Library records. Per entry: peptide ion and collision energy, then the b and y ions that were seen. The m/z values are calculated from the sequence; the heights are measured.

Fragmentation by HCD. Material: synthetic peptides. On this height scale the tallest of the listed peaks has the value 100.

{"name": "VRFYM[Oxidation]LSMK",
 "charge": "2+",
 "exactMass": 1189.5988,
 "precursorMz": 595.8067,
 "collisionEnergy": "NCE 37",
 "peak_list": [[147.113, 100, "y1"], [256.177, 5, "b2"], [278.153, 32, "y2"], [357.176, 19, "b5++"], [365.185, 18, "y3"], [478.269, 6, "y4"], [566.309, 20, "b4"], [713.344, 27, "b5"], [826.428, 17, "b6"], [913.460, 16, "b7"], [1044.500, 5, "b8"]]}

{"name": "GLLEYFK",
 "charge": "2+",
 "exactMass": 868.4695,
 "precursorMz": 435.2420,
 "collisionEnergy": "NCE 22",
 "peak_list": [[147.113, 5, "y1"], [171.113, 34, "b2"], [284.197, 8, "b3"], [294.181, 10, "y2"], [350.189, 30, "y5++"], [406.731, 2, "y6++"], [413.239, 2, "b4"], [457.245, 20, "y3"], [586.287, 39, "y4"], [699.371, 100, "y5"]]}

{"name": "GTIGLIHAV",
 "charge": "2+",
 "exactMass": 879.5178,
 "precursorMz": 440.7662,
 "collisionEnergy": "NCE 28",
 "peak_list": [[118.086, 1, "y1"], [159.076, 14, "b2"], [189.123, 3, "y2"], [272.160, 1, "b3"], [276.679, 1, "y5++"], [326.182, 46, "y3"], [329.182, 4, "b4"], [361.732, 12, "y7++"], [382.227, 1, "b8++"], [439.266, 19, "y4"], [442.266, 1, "b5"], [552.350, 13, "y5"], [609.372, 100, "y6"], [692.409, 1, "b7"], [722.456, 24, "y7"], [763.446, 1, "b8"]]}

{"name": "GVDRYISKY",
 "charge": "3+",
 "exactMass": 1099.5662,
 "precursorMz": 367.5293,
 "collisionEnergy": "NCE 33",
 "peak_list": [[157.097, 34, "b2"], [182.081, 100, "y1"], [199.108, 12, "y3++"], [310.176, 61, "y2"], [397.208, 22, "y3"], [415.232, 10, "y6++"], [428.225, 33, "b4"], [472.745, 42, "y7++"], [510.292, 6, "y4"]]}

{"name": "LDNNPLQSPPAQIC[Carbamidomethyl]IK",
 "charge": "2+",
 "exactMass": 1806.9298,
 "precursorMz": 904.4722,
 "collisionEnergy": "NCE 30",
 "peak_list": [[147.113, 8, "y1"], [229.118, 5, "b2"], [260.197, 6, "y2"], [343.161, 10, "b3"], [420.228, 20, "y3"], [457.204, 15, "b4"], [533.312, 8, "y4"], [554.257, 7, "b5"], [667.341, 13, "b6"], [676.374, 8, "y12++"], [733.395, 29, "y13++"], [795.400, 6, "b7"], [829.460, 15, "y7"], [882.432, 13, "b8"], [926.513, 100, "y8"], [1013.545, 63, "y9"], [1141.603, 14, "y10"], [1351.740, 18, "y12"], [1465.783, 8, "y13"]]}

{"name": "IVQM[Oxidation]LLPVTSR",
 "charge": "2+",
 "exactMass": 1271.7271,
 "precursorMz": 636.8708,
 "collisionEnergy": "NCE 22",
 "peak_list": [[175.119, 1, "y1"], [213.160, 10, "b2"], [262.151, 4, "y2"], [280.164, 1, "y5++"], [336.706, 1, "y6++"], [341.218, 14, "b3"], [363.199, 8, "y3"], [462.267, 2, "y4"], [466.765, 1, "y8++"], [488.254, 12, "b4"], [530.795, 100, "y9++"], [559.320, 93, "y5"], [580.329, 12, "y10++"], [601.338, 26, "b5"], [672.404, 33, "y6"], [714.422, 31, "b6"], [785.488, 15, "y7"], [811.475, 1, "b7"], [910.543, 2, "b8"], [932.523, 20, "y8"], [1011.591, 1, "b9"], [1060.582, 11, "y9"], [1098.623, 1, "b10"], [1159.650, 1, "y10"]]}

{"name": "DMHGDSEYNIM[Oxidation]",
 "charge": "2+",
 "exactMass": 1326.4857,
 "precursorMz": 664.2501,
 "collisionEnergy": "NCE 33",
 "peak_list": [[166.053, 100, "y1"], [247.075, 1, "b2"], [279.137, 37, "y2"], [384.134, 21, "b3"], [386.632, 1, "b7++"], [393.180, 3, "y3"], [441.155, 7, "b4"], [468.164, 2, "b8++"], [525.185, 1, "b9++"], [541.216, 1, "y9++"], [556.182, 14, "b5"], [581.727, 1, "b10++"], [643.214, 10, "b6"], [772.257, 33, "b7"], [935.320, 24, "b8"], [1049.363, 47, "b9"], [1162.447, 7, "b10"]]}

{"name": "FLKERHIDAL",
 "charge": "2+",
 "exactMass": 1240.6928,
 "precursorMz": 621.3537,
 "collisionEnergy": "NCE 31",
 "peak_list": [[132.102, 7, "y1"], [203.139, 8, "y2"], [261.160, 13, "b2"], [406.232, 15, "b6++"], [462.774, 18, "b7++"], [491.277, 41, "y8++"], [518.297, 4, "b4"], [520.288, 100, "b8++"], [547.819, 28, "y9++"], [555.806, 51, "b9++"], [568.309, 5, "y5"], [674.398, 8, "b5"], [724.410, 16, "y6"], [811.457, 24, "b6"], [853.453, 40, "y7"], [924.541, 12, "b7"], [981.548, 83, "y8"], [1039.568, 7, "b8"], [1094.632, 6, "y9"], [1110.605, 3, "b9"]]}

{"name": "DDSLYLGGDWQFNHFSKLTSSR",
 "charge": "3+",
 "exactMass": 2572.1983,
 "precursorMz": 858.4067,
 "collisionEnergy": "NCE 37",
 "peak_list": [[175.119, 58, "y1"], [231.061, 87, "b2"], [318.093, 100, "b3"], [349.183, 25, "y3"], [431.177, 30, "b4"], [450.231, 34, "y4"], [531.788, 19, "y9++"], [563.315, 35, "y5"], [691.410, 17, "y6"], [778.442, 52, "y7"], [819.413, 28, "y13++"], [925.510, 51, "y8"], [933.948, 32, "y16++"], [990.490, 19, "y17++"], [1062.569, 41, "y9"], [1176.612, 43, "y10"], [1323.680, 42, "y11"]]}

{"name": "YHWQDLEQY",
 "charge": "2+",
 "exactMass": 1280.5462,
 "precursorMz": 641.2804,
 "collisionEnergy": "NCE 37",
 "peak_list": [[182.081, 50, "y1"], [301.130, 100, "b2"], [308.137, 1, "b4++"], [310.140, 6, "y2"], [365.651, 5, "b5++"], [487.209, 53, "b3"], [615.267, 11, "b4"], [730.294, 57, "b5"], [843.378, 20, "b6"], [972.421, 8, "b7"], [1100.480, 1, "b8"]]}